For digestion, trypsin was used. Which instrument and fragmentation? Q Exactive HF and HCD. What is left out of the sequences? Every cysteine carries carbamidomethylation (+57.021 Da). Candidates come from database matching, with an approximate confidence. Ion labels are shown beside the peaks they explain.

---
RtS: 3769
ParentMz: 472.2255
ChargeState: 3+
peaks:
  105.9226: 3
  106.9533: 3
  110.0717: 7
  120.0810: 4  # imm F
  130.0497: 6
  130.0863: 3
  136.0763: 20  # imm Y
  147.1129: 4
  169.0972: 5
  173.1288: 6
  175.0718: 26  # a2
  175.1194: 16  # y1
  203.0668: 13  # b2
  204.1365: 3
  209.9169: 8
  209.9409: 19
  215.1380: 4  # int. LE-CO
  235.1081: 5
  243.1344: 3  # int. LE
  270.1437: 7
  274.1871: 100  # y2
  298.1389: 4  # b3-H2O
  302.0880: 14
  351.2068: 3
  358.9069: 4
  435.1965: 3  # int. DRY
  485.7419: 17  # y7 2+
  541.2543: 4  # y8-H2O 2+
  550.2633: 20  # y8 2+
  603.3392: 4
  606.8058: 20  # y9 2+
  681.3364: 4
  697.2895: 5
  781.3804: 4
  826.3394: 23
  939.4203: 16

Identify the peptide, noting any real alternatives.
{"DSLEFDRYDVR": 0.99}

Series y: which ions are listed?
y1, y2, y7, y8 and y9.